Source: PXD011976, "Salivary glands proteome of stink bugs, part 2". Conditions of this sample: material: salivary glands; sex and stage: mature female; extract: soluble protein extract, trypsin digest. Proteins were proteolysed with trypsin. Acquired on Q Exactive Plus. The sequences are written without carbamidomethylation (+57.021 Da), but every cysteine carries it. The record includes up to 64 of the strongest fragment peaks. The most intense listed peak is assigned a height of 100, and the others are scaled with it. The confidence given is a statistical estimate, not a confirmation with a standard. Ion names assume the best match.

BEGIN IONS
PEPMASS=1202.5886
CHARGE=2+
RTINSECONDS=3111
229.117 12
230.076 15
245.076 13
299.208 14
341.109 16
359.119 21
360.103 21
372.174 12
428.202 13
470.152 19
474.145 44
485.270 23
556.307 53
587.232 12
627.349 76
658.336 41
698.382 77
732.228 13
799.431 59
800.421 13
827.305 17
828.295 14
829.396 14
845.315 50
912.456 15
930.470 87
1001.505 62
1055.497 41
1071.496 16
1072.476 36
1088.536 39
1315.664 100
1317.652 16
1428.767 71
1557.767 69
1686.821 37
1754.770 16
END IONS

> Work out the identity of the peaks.
299.208 b3
485.270 b5
556.307 b6
627.349 b7
698.382 b8
799.431 b9
930.470 b10
1001.505 b11
1088.536 b12
1315.664 b14
658.336 b14^2
1686.821 b17
1072.476 y9-NH3
912.456 b10-H2O
229.117 int. DL
230.076 int. ND
245.076 int. DE
341.109 int. END-H2O
359.119 int. END
360.103 int. DED
372.174 int. LEE
474.145 int. NDED

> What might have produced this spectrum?
KAVDAAAATMASNILEENDEDLL
Posterior probability: 0.90

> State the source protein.
Uncharacterized protein (NEZAVI_LOCUS10211, A0A9P0MQM7), residues 220 to 242.